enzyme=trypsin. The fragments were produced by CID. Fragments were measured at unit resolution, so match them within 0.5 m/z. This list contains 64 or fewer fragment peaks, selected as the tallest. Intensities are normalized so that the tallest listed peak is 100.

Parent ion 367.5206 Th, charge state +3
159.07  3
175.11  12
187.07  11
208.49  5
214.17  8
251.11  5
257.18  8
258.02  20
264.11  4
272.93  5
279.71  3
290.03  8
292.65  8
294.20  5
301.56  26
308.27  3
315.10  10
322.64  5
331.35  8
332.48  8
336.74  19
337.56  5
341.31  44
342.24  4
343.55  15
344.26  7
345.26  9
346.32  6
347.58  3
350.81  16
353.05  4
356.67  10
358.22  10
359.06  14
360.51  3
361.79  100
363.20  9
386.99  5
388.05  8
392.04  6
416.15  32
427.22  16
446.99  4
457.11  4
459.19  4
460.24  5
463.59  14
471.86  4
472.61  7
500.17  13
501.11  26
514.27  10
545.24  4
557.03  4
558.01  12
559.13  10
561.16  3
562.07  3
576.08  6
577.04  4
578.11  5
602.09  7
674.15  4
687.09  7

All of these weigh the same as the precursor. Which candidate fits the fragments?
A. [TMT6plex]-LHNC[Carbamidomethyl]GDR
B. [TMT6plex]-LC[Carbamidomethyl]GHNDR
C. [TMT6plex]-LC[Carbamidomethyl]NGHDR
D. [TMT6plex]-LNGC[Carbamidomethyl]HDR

D = [TMT6plex]-LNGC[Carbamidomethyl]HDR.

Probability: 0.98
Annotation:
175.11  y1+
290.03  y2+
294.20  y4++
322.64  y5++
361.79  precursor-H2O+++
427.22  y3+
463.59  b6++
514.27  b3+